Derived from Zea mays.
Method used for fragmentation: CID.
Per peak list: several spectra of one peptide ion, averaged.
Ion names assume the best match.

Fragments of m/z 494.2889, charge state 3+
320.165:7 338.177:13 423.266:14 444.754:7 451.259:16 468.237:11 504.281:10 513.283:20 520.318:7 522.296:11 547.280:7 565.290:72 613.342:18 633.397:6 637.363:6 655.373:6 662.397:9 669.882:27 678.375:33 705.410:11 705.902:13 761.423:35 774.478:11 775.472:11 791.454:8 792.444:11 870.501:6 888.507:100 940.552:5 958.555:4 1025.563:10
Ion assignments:
ion	m/z
int(SIH-H2O)	320.165
int(SIH)	338.177
y8^2	444.754
int(LSIH)	451.259
y4	468.237
y9-H2O^2	504.281
y9^2	513.283
y5-H2O	547.280
y5	565.290
y11^2	613.342
int(PILPSF)	655.373
y12^2	669.882
y6	678.375
y13^2	705.410
y13^2 iso1	705.902
y7	791.454
y8-H2O	870.501
y8	888.507
y9	1025.563
What it could be:
- AALSIHPILPSFSK - 0.99
Theoretical neutral mass: 1479.8449 Da
Matched intensity: 75%
Residues whose order the peaks leave open: S4-I5, S11-K14